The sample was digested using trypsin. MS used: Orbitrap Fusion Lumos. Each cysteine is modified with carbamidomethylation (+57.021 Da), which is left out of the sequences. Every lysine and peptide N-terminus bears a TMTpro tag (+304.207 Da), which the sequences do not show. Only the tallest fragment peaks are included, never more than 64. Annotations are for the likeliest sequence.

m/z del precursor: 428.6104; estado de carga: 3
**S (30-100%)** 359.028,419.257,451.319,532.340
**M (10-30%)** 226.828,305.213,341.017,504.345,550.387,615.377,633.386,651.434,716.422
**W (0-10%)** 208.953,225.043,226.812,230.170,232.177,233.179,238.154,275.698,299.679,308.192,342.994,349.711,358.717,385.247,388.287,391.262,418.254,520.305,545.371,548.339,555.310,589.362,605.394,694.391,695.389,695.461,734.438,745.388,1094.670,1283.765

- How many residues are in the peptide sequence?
  Length: 7 residues.

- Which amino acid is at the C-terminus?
  K, lysine.

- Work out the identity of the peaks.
  y1 +K 451.319
y2 +V 550.387
y2²⁺ 275.698
y3 +T 651.434
b3 +ASG 520.305
b4 +I 633.386
b5 +T 734.438
b4-H2O 615.377
b5-H2O 716.422
a4 605.394
tag ion 305.213

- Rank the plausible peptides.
  ASGITVK
How sure: 90%
Close rivals: n/a

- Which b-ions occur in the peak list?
  b3, b4 and b5.